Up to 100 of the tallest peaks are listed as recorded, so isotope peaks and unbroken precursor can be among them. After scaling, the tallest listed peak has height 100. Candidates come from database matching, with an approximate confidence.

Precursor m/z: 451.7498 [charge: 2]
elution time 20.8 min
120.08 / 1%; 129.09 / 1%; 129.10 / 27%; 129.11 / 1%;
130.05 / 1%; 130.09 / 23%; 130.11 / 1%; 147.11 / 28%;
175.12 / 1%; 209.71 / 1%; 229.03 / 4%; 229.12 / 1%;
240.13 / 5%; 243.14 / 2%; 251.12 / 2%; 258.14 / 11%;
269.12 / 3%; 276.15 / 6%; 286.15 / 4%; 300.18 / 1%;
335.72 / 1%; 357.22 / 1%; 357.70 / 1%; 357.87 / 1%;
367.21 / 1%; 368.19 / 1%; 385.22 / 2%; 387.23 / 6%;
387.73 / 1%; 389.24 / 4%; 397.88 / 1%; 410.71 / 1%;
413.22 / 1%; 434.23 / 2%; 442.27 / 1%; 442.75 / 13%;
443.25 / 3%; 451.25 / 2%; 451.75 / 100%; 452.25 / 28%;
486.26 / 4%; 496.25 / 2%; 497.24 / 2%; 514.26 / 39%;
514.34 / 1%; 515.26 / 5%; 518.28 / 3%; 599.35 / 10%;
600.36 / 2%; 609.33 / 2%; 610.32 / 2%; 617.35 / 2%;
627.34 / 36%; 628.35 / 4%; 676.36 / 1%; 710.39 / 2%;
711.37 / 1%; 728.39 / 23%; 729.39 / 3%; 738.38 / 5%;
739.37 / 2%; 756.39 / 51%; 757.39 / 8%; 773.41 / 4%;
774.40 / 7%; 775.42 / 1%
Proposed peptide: ERVELEK 0.99
Calculated monoisotopic mass: 901.4869 Da | Precursor mass error: -2.0 ppm | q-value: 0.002 | Taxon: Homo sapiens | Observed mass: 901.485 Da | Order taken from the database: none
Marked peaks:
129.10 y1-H2O+
129.11 imm(R)
130.09 y1-NH3+
147.11 y1+
229.12 int. VE
243.14 int. EL
258.14 y2-H2O+
269.12 b2-NH3+
276.15 y2+
286.15 b2+
357.22 a3+
367.21 b3-H2O+
368.19 b3-NH3+
385.22 b3+
387.23 y6++
387.73 y6++ isotope
389.24 y3+
442.75 precursor-H2O++
443.25 precursor-H2O++ isotope
451.75 precursor++
452.25 precursor++ isotope
486.26 a4+
496.25 b4-H2O+
497.24 b4-NH3+
514.26 b4+
515.26 b4+ isotope
599.35 a5+
600.36 a5+ isotope
609.33 b5-H2O+
610.32 b5-NH3+
617.35 y5+
627.34 b5+
628.35 b5+ isotope
728.39 a6+
729.39 a6+ isotope
738.38 b6-H2O+
756.39 b6+
757.39 b6+ isotope

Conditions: Organism(s): Homo sapiens. Sample details: material: frontal cortex; clinical group: Alzheimer's disease. For digestion, trypsin was used. The fragmentation method was HCD, and the measurements were made on Orbitrap Eclipse.